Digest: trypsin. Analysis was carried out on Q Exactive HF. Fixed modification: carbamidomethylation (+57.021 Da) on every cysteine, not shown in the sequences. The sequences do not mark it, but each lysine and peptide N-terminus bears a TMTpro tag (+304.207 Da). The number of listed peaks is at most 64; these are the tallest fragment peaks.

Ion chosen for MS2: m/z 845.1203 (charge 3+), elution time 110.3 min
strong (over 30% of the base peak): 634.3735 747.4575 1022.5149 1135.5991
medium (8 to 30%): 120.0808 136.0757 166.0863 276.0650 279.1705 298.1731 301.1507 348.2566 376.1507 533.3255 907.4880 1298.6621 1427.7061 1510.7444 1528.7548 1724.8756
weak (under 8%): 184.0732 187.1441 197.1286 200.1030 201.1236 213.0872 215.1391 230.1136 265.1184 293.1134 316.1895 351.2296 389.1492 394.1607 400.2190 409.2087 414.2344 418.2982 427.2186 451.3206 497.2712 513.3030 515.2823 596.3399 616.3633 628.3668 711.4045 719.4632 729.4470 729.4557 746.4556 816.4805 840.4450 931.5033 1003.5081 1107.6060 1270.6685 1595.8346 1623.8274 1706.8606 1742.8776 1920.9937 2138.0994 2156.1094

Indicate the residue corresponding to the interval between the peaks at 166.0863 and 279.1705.
The residue mass of leucine or isoleucine (L/I) is 113.0841, which matches the gap of 113.0842.

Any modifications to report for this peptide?
Negative.

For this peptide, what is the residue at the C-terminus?
Residue: phenylalanine (F).

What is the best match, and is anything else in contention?
LDTLCDLYETLTITQAVIF
Conf.: 99%

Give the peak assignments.
m/z 166.0863: y1
m/z 279.1705: y2
m/z 418.2982: b1
m/z 533.3255: b2
m/z 634.3735: b3
m/z 747.4575: b4
m/z 907.4880: b5
m/z 1022.5149: b6
m/z 1135.5991: b7
m/z 1298.6621: b8
m/z 1427.7061: b9
m/z 1528.7548: b10
m/z 1742.8776: b12
m/z 2156.1094: b16
m/z 616.3633: b3-H2O
m/z 729.4470: b4-H2O
m/z 1510.7444: b10-H2O
m/z 1623.8274: b11-H2O
m/z 1724.8756: b12-H2O
m/z 2138.0994: b16-H2O
m/z 719.4632: a4
m/z 1107.6060: a7
m/z 1270.6685: a8
m/z 187.1441: int. TL-CO
m/z 197.1286: int. TL-H2O
m/z 200.1030: int. QA
m/z 215.1391: int. TL
m/z 230.1136: int. TQ
m/z 265.1184: int. YE-CO
m/z 276.0650: int. CD
m/z 293.1134: int. YE
m/z 301.1507: int. TQA
m/z 316.1895: int. TLT
m/z 376.1507: int. YET-H2O
m/z 389.1492: int. LCD
m/z 394.1607: int. YET
m/z 400.2190: int. TQAV
m/z 414.2344: int. ITQA
m/z 120.0808: F immonium
m/z 136.0757: Y immonium

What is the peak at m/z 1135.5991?
For m/z 1135.5991, the assignment is b7: the first 7 residues (LDTLCDL), charge 1+.

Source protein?
Eukaryotic initiation factor 4A-II (Eif4a2, Q5RKI1), residues 261 to 279 (other genes whose proteins hold it: 1).

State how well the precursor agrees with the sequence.
The computed m/z is 845.1192; the error is therefore +1.3 ppm.